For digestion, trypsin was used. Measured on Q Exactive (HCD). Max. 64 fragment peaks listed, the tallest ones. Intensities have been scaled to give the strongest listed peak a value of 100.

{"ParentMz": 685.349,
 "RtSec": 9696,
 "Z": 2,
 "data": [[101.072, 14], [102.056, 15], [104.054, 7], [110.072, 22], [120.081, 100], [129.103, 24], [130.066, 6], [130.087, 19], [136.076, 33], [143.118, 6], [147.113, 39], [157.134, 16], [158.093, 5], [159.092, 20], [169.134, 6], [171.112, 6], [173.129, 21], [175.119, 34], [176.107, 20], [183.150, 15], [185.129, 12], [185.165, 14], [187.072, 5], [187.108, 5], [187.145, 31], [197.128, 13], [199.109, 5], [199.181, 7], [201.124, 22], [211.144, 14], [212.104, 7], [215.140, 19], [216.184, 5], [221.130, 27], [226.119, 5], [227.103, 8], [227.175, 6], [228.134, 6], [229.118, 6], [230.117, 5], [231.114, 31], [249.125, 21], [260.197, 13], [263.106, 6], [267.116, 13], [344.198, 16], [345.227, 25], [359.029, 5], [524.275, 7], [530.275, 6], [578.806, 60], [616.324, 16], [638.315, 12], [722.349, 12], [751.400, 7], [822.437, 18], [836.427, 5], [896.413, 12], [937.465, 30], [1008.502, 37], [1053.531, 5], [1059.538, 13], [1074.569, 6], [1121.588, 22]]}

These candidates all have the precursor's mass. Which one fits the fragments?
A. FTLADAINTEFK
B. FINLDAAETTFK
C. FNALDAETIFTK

A - FTLADAINTEFK. b and y ions matched: 9 for A, 1 for B and 1 for C.

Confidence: fairly confident, 90%
Assignments: y1 at 147.113 | y4 at 524.275 | y5 at 638.315 | y6 at 751.400 | y7 at 822.437 | y8 at 937.465 | y9 at 1008.502 | y10 at 1121.588 | b2 at 249.125 | y1-H2O at 129.103 | y1-NH3 at 130.087 | b2-H2O at 231.114 | b3-H2O at 344.198 | a2 at 221.130 | immonium E at 102.056 | immonium F at 120.081